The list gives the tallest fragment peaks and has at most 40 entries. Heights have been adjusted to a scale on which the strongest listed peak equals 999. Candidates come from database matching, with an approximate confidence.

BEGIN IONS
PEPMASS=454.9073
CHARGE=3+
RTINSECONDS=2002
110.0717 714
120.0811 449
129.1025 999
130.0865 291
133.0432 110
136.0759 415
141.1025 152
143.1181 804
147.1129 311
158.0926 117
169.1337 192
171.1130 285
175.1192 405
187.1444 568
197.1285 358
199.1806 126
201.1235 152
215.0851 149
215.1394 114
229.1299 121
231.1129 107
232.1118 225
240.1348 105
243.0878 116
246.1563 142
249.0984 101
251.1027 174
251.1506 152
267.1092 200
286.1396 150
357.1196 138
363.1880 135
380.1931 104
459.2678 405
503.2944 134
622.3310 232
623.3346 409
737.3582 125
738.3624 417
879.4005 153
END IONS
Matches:
1) TLGVITC(+57.02)DKEAR	high
Modifications: carbamidomethylation on C7
Monoisotopic mass: 1361.6973 Da
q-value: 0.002
Protein match: Armadillo repeat-containing protein 3 (Armc3, A2AU72)
Location: 214-225
Organism: Mus musculus
Order not fixed by the main ion series: T1-L2, G3-I5, T6-D8, K9-E10
Ion assignments: 133.0432 is C(cam) immonium, 158.0926 is y1-NH3, 175.1192 is y1, 187.1444 is a2, 197.1285 is b2-H2O, 215.1394 is b2, 229.1299 is y2-NH3, 246.1563 is y2, 503.2944 is y4, 622.3310 is y11-H2O^2+, 879.4005 is y7

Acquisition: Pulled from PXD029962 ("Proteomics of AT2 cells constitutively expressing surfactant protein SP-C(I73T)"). The sample originates from Mus musculus. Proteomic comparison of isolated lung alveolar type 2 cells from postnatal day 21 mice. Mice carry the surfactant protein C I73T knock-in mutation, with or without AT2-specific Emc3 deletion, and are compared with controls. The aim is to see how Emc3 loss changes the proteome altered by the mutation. Sample conditions: strain: C57BL/6J; material: isolated lung alveolar type 2 cells; genotype: wild type (WT/CreERT). Protease for the digest: trypsin. These are HCD spectra acquired on Q Exactive HF.